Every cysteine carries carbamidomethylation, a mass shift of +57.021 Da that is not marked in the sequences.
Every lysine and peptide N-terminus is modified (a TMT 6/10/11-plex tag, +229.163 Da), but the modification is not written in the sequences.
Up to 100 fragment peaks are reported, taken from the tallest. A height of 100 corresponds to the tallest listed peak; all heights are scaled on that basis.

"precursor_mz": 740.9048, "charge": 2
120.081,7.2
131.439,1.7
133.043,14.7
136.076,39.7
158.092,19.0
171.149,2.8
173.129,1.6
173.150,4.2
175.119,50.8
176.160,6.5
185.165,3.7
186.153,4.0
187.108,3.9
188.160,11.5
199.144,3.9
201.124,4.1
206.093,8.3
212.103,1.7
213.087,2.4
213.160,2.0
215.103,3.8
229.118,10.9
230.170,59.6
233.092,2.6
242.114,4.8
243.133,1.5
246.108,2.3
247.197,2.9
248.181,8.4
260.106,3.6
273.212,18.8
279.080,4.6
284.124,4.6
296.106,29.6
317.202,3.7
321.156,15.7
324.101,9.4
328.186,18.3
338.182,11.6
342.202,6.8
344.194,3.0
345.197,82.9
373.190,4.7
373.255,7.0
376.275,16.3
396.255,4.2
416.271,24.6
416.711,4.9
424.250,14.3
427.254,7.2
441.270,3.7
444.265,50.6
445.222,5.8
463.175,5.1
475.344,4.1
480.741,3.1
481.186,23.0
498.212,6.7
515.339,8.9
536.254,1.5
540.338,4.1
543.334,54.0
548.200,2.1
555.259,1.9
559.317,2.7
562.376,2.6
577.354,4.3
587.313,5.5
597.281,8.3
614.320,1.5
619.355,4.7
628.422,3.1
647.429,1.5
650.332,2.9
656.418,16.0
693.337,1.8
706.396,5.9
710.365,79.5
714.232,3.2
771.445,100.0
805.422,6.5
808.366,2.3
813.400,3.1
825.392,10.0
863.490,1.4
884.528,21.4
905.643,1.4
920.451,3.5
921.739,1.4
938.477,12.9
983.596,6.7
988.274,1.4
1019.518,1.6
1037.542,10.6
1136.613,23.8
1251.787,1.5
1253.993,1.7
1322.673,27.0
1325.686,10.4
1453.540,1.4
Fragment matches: immonium C(cam) = 133.043 | immonium Y = 136.076 | y1-NH3+ = 158.092 | internal VV-CO = 171.149 | y1+ = 175.119 | internal VI-CO = 185.165 | internal VV = 199.144 | internal ID-CO = 201.124 | internal VI = 213.160 | internal ID = 229.118 | cleaved tag = 230.170 | internal VC = 260.106 | internal CY-CO = 296.106 | a1+ = 317.202 | y2-NH3+ = 321.156 | internal CY = 324.101 | internal VID = 328.186 | y2+ = 338.182 | internal IDL = 342.202 | b1+ = 345.197 | internal LVC = 373.190 | a2+ = 416.271 | internal VVID = 427.254 | internal VIDL = 441.270 | b2+ = 444.265 | y3-NH3+ = 481.186 | y3+ = 498.212 | a3+ = 515.339 | internal LVCY = 536.254 | b3+ = 543.334 | y4+ = 597.281 | a4+ = 628.422 | b4+ = 656.418 | y5-NH3+ = 693.337 | y5+ = 710.365 | b5+ = 771.445 | y6-NH3+ = 808.366 | y6+ = 825.392 | b6+ = 884.528 | y7+ = 938.477 | b7+ = 983.596 | y8+ = 1037.542 | y9+ = 1136.613
ID: DVVIDLVCYR
Assignment confidence: moderate, 65%
Runners-up: DVIVDLVCYR [very low, 10%]; something unlisted [very low, 25%]
The order of two neighbouring residues is in doubt.
Precursor neutral mass: 1479.795 Da

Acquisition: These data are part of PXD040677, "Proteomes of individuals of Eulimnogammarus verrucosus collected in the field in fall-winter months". Enzyme used for proteolysis: trypsin. Acquired on Q Exactive HF. These are deconvoluted peaks, so an ion of higher charge, the precursor included, can appear at its 1+ m/z.